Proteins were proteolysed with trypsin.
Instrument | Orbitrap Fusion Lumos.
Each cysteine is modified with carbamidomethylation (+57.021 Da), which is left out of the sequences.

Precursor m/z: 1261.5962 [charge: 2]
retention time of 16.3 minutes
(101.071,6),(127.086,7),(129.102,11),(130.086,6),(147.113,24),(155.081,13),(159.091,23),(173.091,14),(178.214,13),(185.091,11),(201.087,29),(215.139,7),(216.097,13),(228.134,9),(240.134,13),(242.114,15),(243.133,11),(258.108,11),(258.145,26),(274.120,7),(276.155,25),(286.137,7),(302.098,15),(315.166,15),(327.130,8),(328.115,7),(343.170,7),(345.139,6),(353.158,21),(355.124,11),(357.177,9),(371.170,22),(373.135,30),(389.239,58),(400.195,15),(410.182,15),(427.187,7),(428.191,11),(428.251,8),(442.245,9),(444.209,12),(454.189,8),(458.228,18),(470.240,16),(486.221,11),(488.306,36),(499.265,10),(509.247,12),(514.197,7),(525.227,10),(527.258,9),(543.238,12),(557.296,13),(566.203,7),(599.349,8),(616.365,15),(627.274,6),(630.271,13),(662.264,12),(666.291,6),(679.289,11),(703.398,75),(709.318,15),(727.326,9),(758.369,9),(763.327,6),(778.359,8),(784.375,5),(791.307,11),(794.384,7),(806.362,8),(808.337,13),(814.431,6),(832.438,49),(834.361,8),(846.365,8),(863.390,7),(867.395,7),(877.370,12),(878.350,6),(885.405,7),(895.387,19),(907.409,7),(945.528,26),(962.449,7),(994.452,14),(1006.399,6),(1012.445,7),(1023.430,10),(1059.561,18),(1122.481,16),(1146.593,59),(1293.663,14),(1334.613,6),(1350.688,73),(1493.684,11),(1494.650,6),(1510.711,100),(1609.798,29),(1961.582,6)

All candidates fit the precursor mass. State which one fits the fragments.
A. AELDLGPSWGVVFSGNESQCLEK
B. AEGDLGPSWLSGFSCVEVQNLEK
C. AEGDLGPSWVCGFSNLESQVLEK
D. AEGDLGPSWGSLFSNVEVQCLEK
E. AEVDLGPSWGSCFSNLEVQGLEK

Best fit: C
b and y ions that find a matching peak: 5 for A, 10 for B, 20 for C, 10 for D and 6 for E.

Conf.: 99%
Assignments: {"101.071": "imm Q", "127.086": "int GP-CO", "129.102": "y1-H2O", "130.086": "y1-NH3", "147.113": "y1", "155.081": "int GP", "159.091": "imm W", "173.091": "a2", "185.091": "int PS", "201.087": "b2", "215.139": "int LE-CO", "216.097": "int SQ", "228.134": "int NL", "242.114": "int GPS", "243.133": "int LE", "258.108": "b3", "258.145": "y2-H2O", "274.120": "int SW", "276.155": "y2", "286.137": "int GDL", "302.098": "int EGD", "315.166": "int SNL", "345.139": "a4", "353.158": "int PSW-H2O", "355.124": "b4-H2O", "357.177": "int NLE", "371.170": "int PSW", "373.135": "b4", "389.239": "y3", "428.191": "int GPSW", "428.251": "int SQVL", "444.209": "int SNLE", "470.240": "int PSWV", "486.221": "b5", "488.306": "y4", "525.227": "b6-H2O", "543.238": "b6", "616.365": "y5", "630.271": "int PSWVC", "703.398": "y6", "709.318": "b8-H2O", "727.326": "b8", "814.431": "y7-H2O", "832.438": "y7", "895.387": "b9-H2O", "945.528": "y8", "994.452": "b10-H2O", "1059.561": "y9", "1146.593": "y10", "1293.663": "y11", "1350.688": "y12", "1493.684": "y13-NH3", "1510.711": "y13", "1609.798": "y14"}